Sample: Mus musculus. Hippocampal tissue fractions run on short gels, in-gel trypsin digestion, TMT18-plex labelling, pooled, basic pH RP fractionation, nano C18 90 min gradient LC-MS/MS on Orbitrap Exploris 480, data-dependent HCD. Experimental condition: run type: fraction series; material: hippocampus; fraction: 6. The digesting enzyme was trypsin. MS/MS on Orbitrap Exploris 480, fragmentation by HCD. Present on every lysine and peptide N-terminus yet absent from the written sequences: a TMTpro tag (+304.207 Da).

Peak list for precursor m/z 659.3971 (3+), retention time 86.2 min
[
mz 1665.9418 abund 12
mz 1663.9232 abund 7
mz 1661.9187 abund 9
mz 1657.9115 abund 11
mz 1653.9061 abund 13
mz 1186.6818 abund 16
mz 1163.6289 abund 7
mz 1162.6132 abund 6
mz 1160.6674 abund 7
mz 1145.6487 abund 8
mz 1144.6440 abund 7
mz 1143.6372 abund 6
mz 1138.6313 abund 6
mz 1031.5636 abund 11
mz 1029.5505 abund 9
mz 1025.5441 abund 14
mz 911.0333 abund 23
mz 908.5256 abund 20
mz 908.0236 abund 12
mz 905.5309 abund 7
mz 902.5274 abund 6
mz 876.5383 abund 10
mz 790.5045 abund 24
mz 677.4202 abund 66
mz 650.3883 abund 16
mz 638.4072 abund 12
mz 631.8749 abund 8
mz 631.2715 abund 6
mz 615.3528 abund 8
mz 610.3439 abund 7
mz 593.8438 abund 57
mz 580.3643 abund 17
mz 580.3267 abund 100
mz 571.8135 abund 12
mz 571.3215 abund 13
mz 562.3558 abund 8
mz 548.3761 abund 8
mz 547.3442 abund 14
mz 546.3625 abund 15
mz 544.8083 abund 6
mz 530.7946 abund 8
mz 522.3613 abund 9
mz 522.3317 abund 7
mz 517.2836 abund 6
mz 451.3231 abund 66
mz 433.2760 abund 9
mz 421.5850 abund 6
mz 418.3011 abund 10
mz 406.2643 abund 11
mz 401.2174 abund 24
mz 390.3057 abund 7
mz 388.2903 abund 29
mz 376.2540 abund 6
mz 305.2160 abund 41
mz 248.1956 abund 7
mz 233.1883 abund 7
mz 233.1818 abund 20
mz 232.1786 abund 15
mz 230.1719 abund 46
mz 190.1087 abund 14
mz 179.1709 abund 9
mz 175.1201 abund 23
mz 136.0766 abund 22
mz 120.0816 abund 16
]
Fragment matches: y1 at 451.3231 | y2 at 580.3643 | y3 at 677.4202 | y4 at 790.5045 | y5 at 905.5309 | b5 at 1186.6818 | b5 2+ at 593.8438 | b6 2+ at 650.3883 | y2-H2O at 562.3558 | Imm-Y at 136.0766 | tag ion at 305.2160
Peptide call: KNGYDLPEK, near certain
Elemental formula: C71[13C]21H149N15[15N]6O25
Matched intensity: 33%
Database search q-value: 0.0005
Source protein: RalBP1-associated Eps domain-containing protein 1 (Reps1, O54916)
Protein positions: 354-362
Protein's organism: Mus musculus
Precursor neutral mass: 1975.169 Da
Order taken from the database: K1-Y4